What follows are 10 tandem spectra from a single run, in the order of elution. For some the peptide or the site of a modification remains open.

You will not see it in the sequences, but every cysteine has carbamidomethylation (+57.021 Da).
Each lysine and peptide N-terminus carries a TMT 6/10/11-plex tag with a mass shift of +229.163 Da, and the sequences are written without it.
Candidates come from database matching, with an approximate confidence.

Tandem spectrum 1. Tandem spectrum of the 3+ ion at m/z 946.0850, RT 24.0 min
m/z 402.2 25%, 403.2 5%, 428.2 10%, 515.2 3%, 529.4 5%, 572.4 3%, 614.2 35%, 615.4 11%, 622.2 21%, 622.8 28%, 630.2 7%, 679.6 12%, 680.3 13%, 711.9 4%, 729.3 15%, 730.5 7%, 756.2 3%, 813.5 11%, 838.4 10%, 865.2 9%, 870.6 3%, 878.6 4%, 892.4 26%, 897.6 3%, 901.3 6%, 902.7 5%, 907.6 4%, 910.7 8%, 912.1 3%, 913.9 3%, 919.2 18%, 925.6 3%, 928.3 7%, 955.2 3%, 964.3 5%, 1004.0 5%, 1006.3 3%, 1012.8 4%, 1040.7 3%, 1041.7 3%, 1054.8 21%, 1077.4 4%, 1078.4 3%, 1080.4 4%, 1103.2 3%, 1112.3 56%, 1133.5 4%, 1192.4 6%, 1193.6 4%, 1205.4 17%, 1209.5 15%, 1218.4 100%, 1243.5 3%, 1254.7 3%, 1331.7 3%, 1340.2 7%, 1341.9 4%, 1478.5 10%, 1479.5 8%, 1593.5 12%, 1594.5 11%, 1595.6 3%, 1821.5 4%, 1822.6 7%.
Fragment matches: [(428.2, "y4"), (614.2, "y6"), (729.3, "y7"), (901.3, "y9"), (529.4, "y10²⁺"), (1243.5, "y12"), (622.2, "y12²⁺"), (679.6, "y13²⁺"), (907.6, "y18²⁺"), (1218.4, "y25²⁺"), (402.2, "b2"), (515.2, "b3"), (572.4, "b4"), (756.2, "b6"), (1080.4, "b10"), (1478.5, "b14"), (1593.5, "b15"), (1054.8, "b20²⁺"), (1112.3, "b21²⁺"), (1205.4, "b23²⁺"), (1254.7, "b24²⁺"), (1331.7, "b26²⁺"), (892.4, "b8-H2O"), (813.5, "b7 or y16-H2O²⁺"), (1209.5, "y25-NH3²⁺ or y25-H2O²⁺"), (403.2, "b2+i"), (730.5, "y7+i"), (1479.5, "b14+i"), (1594.5, "b15+i")]
Peptide call: GDP[+15.9949]GPSGPP[+15.9949]GP[+15.9949]P[+15.9949]GDDGERGDDGEVGPR
Estimated confidence: 0.70
Other candidates: none close

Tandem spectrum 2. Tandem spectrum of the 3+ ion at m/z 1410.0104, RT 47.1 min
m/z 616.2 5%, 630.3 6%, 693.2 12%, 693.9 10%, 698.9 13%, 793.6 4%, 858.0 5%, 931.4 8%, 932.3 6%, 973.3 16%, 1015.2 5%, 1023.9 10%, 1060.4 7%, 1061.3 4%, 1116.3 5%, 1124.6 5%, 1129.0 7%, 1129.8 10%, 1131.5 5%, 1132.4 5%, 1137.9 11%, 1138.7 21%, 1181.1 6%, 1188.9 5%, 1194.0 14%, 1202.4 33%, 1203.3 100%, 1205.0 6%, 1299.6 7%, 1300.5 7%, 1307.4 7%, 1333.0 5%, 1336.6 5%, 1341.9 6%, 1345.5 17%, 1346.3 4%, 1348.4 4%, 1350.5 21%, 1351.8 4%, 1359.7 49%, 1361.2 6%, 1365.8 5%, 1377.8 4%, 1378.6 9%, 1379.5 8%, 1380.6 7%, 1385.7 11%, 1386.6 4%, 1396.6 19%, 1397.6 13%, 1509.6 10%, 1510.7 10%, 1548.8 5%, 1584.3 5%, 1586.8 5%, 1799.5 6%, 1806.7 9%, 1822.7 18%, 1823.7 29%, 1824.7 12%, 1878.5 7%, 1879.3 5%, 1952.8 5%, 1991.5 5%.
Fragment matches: [(630.3, "y6"), (931.4, "y9"), (1060.4, "y10"), (1131.5, "y11"), (1202.4, "y12"), (1299.6, "y13"), (1396.6, "y14"), (698.9, "y14²⁺"), (1509.6, "y15"), (1822.7, "y18"), (1385.7, "y26²⁺"), (1129.0, "y30³⁺"), (693.9, "b8²⁺"), (1586.8, "b10"), (973.3, "b13²⁺"), (1023.9, "b14²⁺"), (1138.7, "b16²⁺"), (1203.3, "b17²⁺"), (1359.7, "b20²⁺"), (1548.8, "b24²⁺"), (1584.3, "b25²⁺"), (1878.5, "b31²⁺"), (1991.5, "b33²⁺"), (1378.6, "y14-H2O"), (1194.0, "b17-H2O²⁺"), (1350.5, "b20-H2O²⁺"), (1061.3, "y10+i"), (1132.4, "y11+i"), (1300.5, "y13+i"), (1397.6, "y14+i"), (1510.7, "y15+i")]
Peptide call: EQ[+0.9840]EPEKADAEETETTQEPSELPPAAEATESAPEAR selected as M+1
Estimated confidence: 0.50
Other candidates: EQEPEKADAEETETTQ[+0.9840]EPSELPPAAEATESAPEAR selected as M+1 (0.35)

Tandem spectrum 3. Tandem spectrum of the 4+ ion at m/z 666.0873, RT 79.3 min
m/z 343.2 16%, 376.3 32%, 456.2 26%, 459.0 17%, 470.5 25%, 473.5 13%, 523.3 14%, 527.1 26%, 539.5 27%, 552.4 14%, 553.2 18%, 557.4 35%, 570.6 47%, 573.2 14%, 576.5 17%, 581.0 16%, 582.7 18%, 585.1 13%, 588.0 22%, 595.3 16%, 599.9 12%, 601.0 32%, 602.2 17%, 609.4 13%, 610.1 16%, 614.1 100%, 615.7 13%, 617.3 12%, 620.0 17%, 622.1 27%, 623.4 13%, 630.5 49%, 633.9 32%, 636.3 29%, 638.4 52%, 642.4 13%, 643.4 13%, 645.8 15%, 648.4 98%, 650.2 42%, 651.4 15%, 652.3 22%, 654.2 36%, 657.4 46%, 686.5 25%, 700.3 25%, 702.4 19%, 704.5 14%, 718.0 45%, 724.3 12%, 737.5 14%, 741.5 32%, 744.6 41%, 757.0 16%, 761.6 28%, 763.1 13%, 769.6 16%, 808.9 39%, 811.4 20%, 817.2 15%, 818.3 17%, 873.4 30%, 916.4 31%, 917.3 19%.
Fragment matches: [(686.5, "y6"), (570.6, "y11²⁺"), (614.1, "y12²⁺"), (808.9, "y15²⁺"), (573.2, "b3"), (702.4, "b4"), (916.4, "b6"), (761.6, "b11²⁺"), (917.3, "b6+i")]
Peptide call: ETIEDVEEM[+15.9949]LSSLPGVTSVHSR selected as M+1
Estimated confidence: 0.95
Other candidates: none close

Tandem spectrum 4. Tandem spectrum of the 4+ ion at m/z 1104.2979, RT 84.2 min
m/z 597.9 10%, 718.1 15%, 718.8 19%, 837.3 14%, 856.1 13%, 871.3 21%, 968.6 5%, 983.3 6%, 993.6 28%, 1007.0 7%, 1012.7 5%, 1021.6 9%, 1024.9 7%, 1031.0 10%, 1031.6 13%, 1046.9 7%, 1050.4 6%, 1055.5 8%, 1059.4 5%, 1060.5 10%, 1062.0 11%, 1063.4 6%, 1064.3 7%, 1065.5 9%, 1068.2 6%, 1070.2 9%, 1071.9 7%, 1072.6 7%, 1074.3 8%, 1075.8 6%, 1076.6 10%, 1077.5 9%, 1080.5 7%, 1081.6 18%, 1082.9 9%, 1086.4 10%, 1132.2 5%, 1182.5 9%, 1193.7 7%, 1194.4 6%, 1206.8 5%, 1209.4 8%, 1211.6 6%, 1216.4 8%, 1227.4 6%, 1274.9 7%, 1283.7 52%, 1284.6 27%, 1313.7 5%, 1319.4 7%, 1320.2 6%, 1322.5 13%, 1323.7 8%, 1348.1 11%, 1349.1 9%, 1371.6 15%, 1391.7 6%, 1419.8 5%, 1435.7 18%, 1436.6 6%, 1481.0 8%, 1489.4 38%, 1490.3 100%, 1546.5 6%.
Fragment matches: [(1062.0, "y18²⁺"), (1283.7, "y22²⁺"), (856.1, "y22³⁺"), (1348.1, "y23²⁺"), (1391.7, "y24²⁺"), (1489.4, "y26²⁺"), (993.6, "y26³⁺"), (1546.5, "y27²⁺"), (871.3, "b5"), (1081.6, "b7"), (1194.4, "b8"), (597.9, "b8²⁺"), (1322.5, "b9"), (1435.7, "b10"), (1063.4, "b7-H2O"), (1323.7, "b9+i"), (1436.6, "b10+i")]
Peptide call: DYYEAPLLQLPVSEPCADTGPPQENCLLYQHLPVTR selected as M+1
Estimated confidence: 0.90
Other candidates: none close

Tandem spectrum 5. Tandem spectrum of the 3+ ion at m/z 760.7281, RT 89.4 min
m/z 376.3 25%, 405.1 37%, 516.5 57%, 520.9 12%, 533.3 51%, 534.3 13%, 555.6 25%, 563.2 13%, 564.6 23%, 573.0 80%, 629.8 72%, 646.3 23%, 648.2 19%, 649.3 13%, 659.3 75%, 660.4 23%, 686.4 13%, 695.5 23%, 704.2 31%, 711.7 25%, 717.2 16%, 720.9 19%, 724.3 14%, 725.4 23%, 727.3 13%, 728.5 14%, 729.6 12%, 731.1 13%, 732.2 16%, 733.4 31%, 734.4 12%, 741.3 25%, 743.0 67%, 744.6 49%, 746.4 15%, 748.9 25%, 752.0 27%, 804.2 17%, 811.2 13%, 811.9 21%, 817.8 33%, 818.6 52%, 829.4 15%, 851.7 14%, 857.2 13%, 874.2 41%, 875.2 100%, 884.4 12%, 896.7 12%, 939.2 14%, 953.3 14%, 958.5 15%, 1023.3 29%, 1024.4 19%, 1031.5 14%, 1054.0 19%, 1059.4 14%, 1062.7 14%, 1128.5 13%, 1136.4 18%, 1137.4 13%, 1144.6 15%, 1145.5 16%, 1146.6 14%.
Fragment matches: [(405.1, "y3"), (533.3, "y4"), (646.3, "y5"), (1023.3, "y8"), (1136.4, "y9"), (659.3, "b4"), (884.4, "b6"), (1031.5, "b7"), (1144.6, "b8"), (573.0, "b8²⁺"), (629.8, "b9²⁺"), (744.6, "b11²⁺"), (817.8, "b12²⁺"), (874.2, "b13²⁺"), (534.3, "y4+i"), (660.4, "b4+i"), (1024.4, "y8+i"), (1137.4, "y9+i")]
Peptide call: TTQVPQFILDDFIQN[+0.9840]DR
Estimated confidence: 0.50
Other candidates: TTQVPQFILDDFIQ[+0.9840]NDR (0.40)
The fragments leave the site open.

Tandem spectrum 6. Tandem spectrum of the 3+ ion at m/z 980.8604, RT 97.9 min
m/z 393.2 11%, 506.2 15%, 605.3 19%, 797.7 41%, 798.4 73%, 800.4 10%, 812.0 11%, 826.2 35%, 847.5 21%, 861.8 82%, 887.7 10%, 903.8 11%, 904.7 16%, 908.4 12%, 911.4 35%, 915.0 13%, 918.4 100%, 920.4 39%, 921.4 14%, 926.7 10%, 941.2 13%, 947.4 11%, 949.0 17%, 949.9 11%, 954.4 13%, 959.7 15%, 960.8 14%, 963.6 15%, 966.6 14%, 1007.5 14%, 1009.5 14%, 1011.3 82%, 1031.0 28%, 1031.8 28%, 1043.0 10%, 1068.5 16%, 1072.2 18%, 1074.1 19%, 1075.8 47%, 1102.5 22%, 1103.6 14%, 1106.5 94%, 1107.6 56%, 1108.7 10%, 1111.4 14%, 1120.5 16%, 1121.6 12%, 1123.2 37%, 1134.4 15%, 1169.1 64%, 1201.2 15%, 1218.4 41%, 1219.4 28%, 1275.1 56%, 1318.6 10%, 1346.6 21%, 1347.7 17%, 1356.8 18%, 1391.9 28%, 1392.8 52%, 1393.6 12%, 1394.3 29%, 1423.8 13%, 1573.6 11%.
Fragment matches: no ion series assigned
Peptide call: none found

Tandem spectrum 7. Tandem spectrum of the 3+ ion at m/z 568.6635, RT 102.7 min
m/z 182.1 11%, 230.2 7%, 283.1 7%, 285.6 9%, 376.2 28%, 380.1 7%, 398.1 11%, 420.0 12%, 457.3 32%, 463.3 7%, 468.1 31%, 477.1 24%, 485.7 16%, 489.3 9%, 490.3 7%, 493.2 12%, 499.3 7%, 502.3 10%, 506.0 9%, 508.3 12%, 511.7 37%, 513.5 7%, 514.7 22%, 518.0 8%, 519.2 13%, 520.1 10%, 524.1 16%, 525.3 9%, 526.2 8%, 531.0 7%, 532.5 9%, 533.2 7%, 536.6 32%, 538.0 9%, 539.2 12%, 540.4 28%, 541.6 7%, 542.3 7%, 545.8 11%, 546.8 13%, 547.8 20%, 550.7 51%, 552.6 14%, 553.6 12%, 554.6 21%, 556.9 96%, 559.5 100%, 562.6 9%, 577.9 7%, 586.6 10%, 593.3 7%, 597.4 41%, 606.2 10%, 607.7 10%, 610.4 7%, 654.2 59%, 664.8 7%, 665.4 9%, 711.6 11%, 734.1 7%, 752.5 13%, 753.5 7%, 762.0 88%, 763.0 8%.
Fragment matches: [(182.1, "y1"), (283.1, "y2"), (398.1, "y3"), (752.5, "y6"), (457.3, "b2"), (477.1, "b7²⁺"), (597.4, "b9²⁺"), (654.2, "b10²⁺"), (711.6, "b11²⁺"), (762.0, "b12²⁺"), (468.1, "b7-H2O²⁺"), (542.3, "a3"), (753.5, "y6+i")]
Peptide call: NLLPATLQLIDTY
Estimated confidence: 0.90
Other candidates: none close

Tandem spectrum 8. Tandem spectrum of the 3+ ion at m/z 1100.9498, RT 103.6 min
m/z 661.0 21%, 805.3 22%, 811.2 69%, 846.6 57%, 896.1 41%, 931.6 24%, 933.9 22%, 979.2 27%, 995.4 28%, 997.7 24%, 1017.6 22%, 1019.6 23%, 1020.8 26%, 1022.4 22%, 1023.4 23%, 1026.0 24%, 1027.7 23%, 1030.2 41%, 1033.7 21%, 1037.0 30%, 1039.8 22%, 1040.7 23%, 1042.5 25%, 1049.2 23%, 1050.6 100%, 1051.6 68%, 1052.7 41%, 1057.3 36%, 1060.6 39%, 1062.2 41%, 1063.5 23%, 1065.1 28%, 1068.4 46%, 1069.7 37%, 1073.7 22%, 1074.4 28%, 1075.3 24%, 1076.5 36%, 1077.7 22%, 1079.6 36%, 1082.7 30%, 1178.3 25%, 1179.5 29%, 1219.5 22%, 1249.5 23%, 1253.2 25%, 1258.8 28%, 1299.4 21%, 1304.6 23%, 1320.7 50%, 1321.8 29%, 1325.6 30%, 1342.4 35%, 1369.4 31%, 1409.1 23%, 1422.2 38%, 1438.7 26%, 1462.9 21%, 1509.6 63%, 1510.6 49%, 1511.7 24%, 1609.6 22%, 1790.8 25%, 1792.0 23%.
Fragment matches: [(1050.6, "y7"), (1325.6, "y9"), (1438.7, "y10"), (1509.6, "y11"), (995.4, "b9"), (1320.7, "b12"), (811.2, "b15²⁺"), (846.6, "b16²⁺"), (1790.8, "b17"), (896.1, "b17²⁺"), (931.6, "b18²⁺"), (1304.6, "b24²⁺"), (1462.9, "b27²⁺"), (979.2, "b19-H2O²⁺"), (1051.6, "y7+i"), (1321.8, "b12+i"), (1510.6, "y11+i"), (1792.0, "b17+i")]
Peptide call: ALGGVGPVDLLVN[+0.9840]NAAVALM[+15.9949]QPFLDTTK selected as M+1
Estimated confidence: 0.30
Other candidates: ALGGVGPVDLLVNN[+0.9840]AAVALM[+15.9949]QPFLDTTK selected as M+1 (0.30)

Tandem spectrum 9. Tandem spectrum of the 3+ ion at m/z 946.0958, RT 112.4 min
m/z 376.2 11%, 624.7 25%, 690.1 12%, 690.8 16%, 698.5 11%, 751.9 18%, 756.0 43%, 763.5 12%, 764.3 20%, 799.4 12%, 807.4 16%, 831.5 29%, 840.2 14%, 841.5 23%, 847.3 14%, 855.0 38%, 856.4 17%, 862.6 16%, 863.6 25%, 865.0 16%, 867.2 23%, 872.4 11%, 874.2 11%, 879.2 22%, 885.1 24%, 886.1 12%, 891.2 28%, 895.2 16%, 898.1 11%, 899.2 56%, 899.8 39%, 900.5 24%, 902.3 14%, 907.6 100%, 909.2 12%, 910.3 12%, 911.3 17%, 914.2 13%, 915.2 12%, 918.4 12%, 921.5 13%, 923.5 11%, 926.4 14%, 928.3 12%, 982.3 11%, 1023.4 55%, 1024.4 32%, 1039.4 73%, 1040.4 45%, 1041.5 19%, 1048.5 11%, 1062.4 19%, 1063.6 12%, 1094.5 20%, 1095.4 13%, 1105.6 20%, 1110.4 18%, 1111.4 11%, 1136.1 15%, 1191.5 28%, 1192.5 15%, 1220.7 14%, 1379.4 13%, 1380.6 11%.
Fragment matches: [(926.4, "y8"), (1039.4, "y9"), (1110.4, "y10"), (1062.4, "b7"), (1191.5, "b8"), (1379.4, "b10"), (756.0, "b11²⁺"), (799.4, "b12²⁺"), (899.2, "b14²⁺"), (855.0, "b13-H2O²⁺"), (1040.4, "y9+i"), (1063.6, "b7+i"), (1111.4, "y10+i"), (1192.5, "b8+i"), (1380.6, "b10+i")]
Peptide call: NPTDEYLEGMMSEAP[+15.9949]GPINFTMF
Estimated confidence: 0.70
Other candidates: NPTDEYLEGMMSEAPGPINFTM[+15.9949]F (0.10); NPTDEYLEGMM[+15.9949]SEAPGPINFTMF (0.05)
The fragments leave the site open.

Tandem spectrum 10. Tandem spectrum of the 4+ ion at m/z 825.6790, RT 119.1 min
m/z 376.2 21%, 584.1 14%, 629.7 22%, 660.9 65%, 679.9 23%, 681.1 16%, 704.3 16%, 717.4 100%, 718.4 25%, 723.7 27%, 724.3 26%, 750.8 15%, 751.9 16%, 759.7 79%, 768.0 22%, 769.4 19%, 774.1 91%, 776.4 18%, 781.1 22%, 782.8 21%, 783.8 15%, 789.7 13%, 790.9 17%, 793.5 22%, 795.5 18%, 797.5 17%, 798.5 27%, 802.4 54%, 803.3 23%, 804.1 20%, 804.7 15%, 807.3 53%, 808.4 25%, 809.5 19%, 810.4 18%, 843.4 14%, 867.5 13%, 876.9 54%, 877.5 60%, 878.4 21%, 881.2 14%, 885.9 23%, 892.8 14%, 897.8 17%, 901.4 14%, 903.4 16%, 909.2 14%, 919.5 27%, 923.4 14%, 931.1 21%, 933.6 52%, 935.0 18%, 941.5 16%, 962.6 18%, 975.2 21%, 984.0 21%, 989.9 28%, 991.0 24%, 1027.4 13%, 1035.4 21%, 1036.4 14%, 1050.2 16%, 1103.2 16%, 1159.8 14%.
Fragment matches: [(759.7, "y6"), (1035.4, "y8"), (782.8, "y13²⁺"), (876.9, "y15²⁺"), (660.9, "b10²⁺"), (802.4, "b13²⁺"), (984.0, "b16²⁺"), (717.4, "y12²⁺ or b11²⁺"), (774.1, "b12²⁺ or y13-H2O²⁺"), (933.6, "y16²⁺ or b15²⁺"), (1036.4, "y8+i")]
Peptide call: SELSGNFEQVILGMMTPTVLYDVQELR selected as M+1
Estimated confidence: 0.85
Other candidates: none close

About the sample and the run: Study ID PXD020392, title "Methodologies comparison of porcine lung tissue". The biological source of the sample is Sus scrofa domesticus. Recorded for this sample: material: lung tissue; tmt mix: control and hydrogen sulfide inhalation lung samples; fraction: fraction 4. The protease here was trypsin. Fragment spectra were generated by CID and measured on Orbitrap Fusion Lumos. The fragment scans are low resolution (about ±0.5 m/z).